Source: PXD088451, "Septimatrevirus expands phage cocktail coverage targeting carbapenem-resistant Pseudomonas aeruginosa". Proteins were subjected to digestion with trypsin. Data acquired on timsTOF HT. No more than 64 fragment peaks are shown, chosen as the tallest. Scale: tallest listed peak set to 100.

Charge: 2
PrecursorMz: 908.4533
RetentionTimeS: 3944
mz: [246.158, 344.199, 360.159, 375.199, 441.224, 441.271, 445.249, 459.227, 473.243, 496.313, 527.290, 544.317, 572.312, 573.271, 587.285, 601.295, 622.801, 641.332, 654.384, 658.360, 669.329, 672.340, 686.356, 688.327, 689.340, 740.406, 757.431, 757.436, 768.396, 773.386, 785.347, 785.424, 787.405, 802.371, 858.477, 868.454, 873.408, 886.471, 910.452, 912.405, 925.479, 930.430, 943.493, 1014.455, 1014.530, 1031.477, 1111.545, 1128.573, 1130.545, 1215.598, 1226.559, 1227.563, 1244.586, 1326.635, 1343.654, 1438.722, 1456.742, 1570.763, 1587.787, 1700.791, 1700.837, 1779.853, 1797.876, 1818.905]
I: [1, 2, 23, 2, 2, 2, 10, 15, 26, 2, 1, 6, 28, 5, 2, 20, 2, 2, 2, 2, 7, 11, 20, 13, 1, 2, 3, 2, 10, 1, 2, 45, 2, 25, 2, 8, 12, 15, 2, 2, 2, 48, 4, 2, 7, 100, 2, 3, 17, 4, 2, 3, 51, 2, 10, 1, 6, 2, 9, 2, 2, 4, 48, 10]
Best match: IDMLVNVTGANSPEEAR (confidence 0.99)
Modified residues: none
Elemental formula: C75H126N22O28S
Calculated monoisotopic mass: 1814.8833 Da
Precursor mass error: +4.8 ppm
Matched intensity: 84%
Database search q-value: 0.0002
Protein match: Internal (Core) protein (A0A6M4B765)
Observed mass: 1814.892 Da
Order not shown by the fragments: I1-D2, P13-E14, A16-R17
Ion assignments: 246.158 is y2, 375.199 is y3, 601.295 is y5, 688.327 is y6, 802.371 is y7, 873.408 is y8, 930.430 is y9, 1031.477 is y10, 1130.545 is y11, 1244.586 is y12, 622.801 is y12²⁺, 1343.654 is y13, 1456.742 is y14, 1587.787 is y15, 360.159 is b3, 473.243 is b4, 572.312 is b5, 686.356 is b6, 785.424 is b7, 886.471 is b8, 943.493 is b9, 1014.530 is b10, 1128.573 is b11, 1215.598 is b12, 785.347 is y7-NH3, 1014.455 is y10-NH3, 1227.563 is y12-NH3, 1326.635 is y13-NH3, 1438.722 is y14-H2O, 669.329 is b6-NH3, 768.396 is b7-NH3, 868.454 is b8-H2O, 925.479 is b9-H2O, 1111.545 is b11-NH3, 445.249 is a4, 544.317 is a5, 658.360 is a6, 757.431 is a7, 858.477 is a8, 344.199 is MLV internal, 459.227 is DMLV internal